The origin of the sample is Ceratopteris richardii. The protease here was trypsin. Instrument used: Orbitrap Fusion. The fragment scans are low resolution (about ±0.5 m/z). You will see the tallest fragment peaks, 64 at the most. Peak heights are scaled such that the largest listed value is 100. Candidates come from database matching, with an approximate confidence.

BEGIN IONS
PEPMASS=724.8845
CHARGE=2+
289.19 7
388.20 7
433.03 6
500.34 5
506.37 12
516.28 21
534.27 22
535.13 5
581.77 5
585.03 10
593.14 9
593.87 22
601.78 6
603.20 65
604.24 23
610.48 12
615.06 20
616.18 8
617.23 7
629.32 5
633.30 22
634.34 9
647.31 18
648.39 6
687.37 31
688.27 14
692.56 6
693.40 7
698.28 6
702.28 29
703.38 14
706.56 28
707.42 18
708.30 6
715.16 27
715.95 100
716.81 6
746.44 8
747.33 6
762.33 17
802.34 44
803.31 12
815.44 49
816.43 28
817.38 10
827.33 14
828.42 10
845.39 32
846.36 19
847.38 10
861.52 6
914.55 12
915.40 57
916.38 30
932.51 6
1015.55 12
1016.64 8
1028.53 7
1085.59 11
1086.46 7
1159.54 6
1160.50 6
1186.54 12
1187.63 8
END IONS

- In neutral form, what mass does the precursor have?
  1447.754 Da, the result of (m/z minus 1.00728) times 2.

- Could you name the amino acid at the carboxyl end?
  Lysine (K)

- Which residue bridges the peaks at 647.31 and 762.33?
  Delta = 115.02; match: aspartate (D) (residue mass 115.03).

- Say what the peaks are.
  687.37 = y6; 802.34 = y7; 915.40 = y8; 1028.53 = y9; 1085.59 = y10; 1186.54 = y11; 593.87 = y11(2+); 534.27 = b5; 647.31 = b6; 762.33 = b7; 516.28 = b5-H2O; 629.32 = b6-H2O; 715.95 = prec-H2O(2+); 535.13 = b5 isotope; 648.39 = b6 isotope; 688.27 = y6 isotope; 803.31 = y7 isotope; 916.38 = y8 isotope; 1086.46 = y10 isotope; 1187.63 = y11 isotope

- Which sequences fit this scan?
  VYTGIIDPSLNEK (strong, 95%)

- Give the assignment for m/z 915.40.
  m/z: 915.40 | Ion: y8 | Description: the last 8 residues (IDPSLNEK), charge 1+

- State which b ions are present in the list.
  b5, b6 and b7.

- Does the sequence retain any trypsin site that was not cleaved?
  The peptide contains none.